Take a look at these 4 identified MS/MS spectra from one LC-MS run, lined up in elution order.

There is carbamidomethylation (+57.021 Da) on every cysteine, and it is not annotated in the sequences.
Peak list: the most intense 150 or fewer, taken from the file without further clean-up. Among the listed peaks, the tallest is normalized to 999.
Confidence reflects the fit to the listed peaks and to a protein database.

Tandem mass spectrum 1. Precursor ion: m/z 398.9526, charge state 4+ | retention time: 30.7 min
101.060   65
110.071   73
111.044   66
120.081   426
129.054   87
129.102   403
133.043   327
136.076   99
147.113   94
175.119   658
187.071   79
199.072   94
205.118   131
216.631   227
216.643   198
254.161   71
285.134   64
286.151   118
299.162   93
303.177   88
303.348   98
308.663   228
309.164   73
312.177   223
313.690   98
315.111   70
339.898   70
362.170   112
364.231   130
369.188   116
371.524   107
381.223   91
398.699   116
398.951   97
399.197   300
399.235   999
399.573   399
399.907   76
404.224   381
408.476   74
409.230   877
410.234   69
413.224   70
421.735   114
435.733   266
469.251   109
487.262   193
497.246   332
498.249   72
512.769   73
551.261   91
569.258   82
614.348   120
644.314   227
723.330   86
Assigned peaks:
110.071  imm H
133.043  imm C(cam)
175.119  y1
205.118  y3^2
285.134  y4^2
312.177  y2
315.111  int. CPG
362.170  y6^2
398.951  precursor^4
409.230  y3
410.234  y3 M+1
435.733  b7^2
512.769  b9^2
569.258  y4
723.330  y6
Proposed peptide: TRKPNLCPGCPHR (strong)
PTMs: only the fixed ones | Formula: C65H109N25O18S2 | Monoisotopic mass: 1591.7824 Da | Bonds covered: 5 of 12 | Order taken from the database: T1-C7, P8-G9

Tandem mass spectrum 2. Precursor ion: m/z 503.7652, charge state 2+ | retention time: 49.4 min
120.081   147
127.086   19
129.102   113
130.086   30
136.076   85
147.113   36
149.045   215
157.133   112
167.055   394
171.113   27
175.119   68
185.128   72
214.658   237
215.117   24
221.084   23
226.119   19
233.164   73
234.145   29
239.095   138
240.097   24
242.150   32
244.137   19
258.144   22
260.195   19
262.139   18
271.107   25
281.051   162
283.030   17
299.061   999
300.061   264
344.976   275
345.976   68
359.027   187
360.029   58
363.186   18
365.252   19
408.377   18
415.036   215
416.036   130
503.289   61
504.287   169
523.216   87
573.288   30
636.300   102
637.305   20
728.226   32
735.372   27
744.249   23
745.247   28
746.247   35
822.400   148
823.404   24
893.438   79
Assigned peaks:
129.102  y1-18
130.086  y1-17
147.113  y1
157.133  a2
185.128  b2
234.145  y2
363.186  y3
523.216  y4
636.300  y5
637.305  y5 M+1
735.372  y6
822.400  y7
823.404  y7 M+1
893.438  y8
Proposed peptide: IASVICESK (very strong)
PTMs: only the fixed ones | Formula: C42H75N11O15S | Monoisotopic mass: 1005.5165 Da | Bonds covered: 8 of 8 | Order taken from the database: none

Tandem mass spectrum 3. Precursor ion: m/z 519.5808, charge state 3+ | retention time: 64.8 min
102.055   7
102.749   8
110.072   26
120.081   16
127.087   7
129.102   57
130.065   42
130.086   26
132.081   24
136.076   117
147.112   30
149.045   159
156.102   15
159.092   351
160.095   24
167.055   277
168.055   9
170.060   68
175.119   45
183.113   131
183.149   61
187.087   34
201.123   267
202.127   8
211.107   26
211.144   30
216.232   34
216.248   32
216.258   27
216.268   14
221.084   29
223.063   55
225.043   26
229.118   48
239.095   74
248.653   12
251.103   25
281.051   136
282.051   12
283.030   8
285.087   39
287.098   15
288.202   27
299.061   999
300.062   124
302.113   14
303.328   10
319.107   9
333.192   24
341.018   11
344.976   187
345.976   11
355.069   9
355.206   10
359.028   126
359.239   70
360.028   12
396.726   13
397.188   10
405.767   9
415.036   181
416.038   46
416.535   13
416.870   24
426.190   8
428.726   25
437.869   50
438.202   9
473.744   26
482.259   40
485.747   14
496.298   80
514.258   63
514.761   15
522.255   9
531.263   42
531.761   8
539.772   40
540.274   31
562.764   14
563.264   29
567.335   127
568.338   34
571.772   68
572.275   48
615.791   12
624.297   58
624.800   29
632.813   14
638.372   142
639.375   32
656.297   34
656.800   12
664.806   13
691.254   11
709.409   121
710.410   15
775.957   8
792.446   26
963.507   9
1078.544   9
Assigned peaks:
102.055  a1
110.072  imm H
159.092  imm W
160.095  imm W M+1
175.119  y1
201.123  a2
202.127  a2 M+1
211.107  b2-18
229.118  b2
248.653  y4^2
287.098  int. DGN
288.202  y2
319.107  int. GNM(ox)
355.206  y7^2
359.239  y3
396.726  y8-64^2
397.188  b3-18
428.726  y8^2
482.259  y10-64^2
485.747  y9^2
496.298  y4
514.258  y10^2
514.761  y10^2 M+1
539.772  y11-64^2
540.274  y11-64^2 M+1
562.764  y11-18^2
567.335  y5
568.338  y5 M+1
571.772  y11^2
572.275  y11^2 M+1
632.813  y12-64^2
638.372  y6
639.375  y6 M+1
656.297  y12-17^2
656.800  y12-17^2 M+1
664.806  y12^2
709.409  y7
710.410  y7 M+1
792.446  y8-64
963.507  y10-64
1078.544  y11-64
Proposed peptide: EVWDGNM(ox)AAAHALR (very strong)
PTMs: oxidation on M7 | Formula: C66H101N21O21S | Monoisotopic mass: 1555.7202 Da | Bonds covered: 12 of 13 | Order taken from the database: E1-V2

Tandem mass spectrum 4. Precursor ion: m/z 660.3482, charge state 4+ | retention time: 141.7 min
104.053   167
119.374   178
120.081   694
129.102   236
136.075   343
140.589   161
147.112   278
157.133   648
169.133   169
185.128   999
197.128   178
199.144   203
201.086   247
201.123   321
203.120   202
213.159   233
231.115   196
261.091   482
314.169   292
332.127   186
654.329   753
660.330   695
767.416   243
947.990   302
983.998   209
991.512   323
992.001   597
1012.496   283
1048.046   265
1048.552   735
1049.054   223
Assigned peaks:
104.053  imm M
129.102  y1-18
147.112  y1
157.133  a2
185.128  b2
201.086  int. AE
201.123  y2-17
203.120  int. MV-28
213.159  int. VL
231.115  int. MV
261.091  int. EM
314.169  b3
332.127  int. AEM
654.329  y6
767.416  y7
947.990  y17^2
991.512  y18^2
1012.496  y9
1048.046  y19^2
Proposed peptide: IAEMVLSGEINKEIVNMLNQHGAK (strong)
PTMs: none | Formula: C113H192N32O36S2 | Monoisotopic mass: 2637.3618 Da | Bonds covered: 9 of 23 | Order taken from the database: I1-A2, M4-V5, G8-V15, N16-M17, N19-A23

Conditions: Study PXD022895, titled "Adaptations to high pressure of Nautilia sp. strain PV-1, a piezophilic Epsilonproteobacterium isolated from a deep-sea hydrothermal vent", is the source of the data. Sample from Nautilia sp. PV-1. Sample conditions: strain: PV-1; material: cells; genome: NZ_CP026530. The peptides result from digestion with trypsin. Measurements were performed with Q Exactive HF as the instrument.